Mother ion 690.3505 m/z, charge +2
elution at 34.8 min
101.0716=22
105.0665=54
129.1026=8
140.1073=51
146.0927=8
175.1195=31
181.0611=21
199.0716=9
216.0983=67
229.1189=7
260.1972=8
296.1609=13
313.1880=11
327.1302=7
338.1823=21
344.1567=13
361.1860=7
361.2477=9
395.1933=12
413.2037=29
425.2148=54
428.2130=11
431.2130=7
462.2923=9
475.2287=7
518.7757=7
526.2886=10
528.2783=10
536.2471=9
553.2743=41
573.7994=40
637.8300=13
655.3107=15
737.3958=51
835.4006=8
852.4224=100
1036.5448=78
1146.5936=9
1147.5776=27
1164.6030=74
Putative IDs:
* SQQK[Propionyl]DK[Propionyl]QSYR (good, 90%)
Formula: C58H94N18O21; Calculated mass: 1378.6841 Da; Precursor mass error: +1.7 ppm; Intensity explained: 72%; Cleavages seen: 8 of 9; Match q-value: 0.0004; Source protein: Bifunctional phosphoribosylaminoimidazole carboxylase/phosphoribosylaminoimidazole succinocarboxamide synthetase (PAICS, P22234); Organism: Homo sapiens
Fragment annotation: 175.1195 [y1], 338.1823 [y2], 425.2148 [y3], 553.2743 [y4], 737.3958 [y5], 852.4224 [y6], 1036.5448 [y7], 518.7757 [y7^2], 1164.6030 [y8], 216.0983 [b2], 344.1567 [b3], 528.2783 [b4], 536.2471 [y4-17], 835.4006 [y6-17], 1146.5936 [y8-18], 1147.5776 [y8-17], 573.7994 [y8-18^2], 637.8300 [y9-18^2], 199.0716 [b2-17], 327.1302 [b3-17], 313.1880 [int(QK[Propionyl])], 428.2130 [int(QK[Propionyl]D)], 101.0716 [imm. Q]

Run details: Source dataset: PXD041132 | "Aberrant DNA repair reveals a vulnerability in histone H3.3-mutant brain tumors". organism=Homo sapiens. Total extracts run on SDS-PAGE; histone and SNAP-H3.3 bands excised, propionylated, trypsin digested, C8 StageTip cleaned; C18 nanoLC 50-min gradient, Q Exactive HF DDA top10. Sample conditions: strain: U2OS; material: cells (histone gel bands from total extract). Protein digestion was performed with trypsin. The mass spectrometer used was Q Exactive HF, with HCD as the fragmentation method.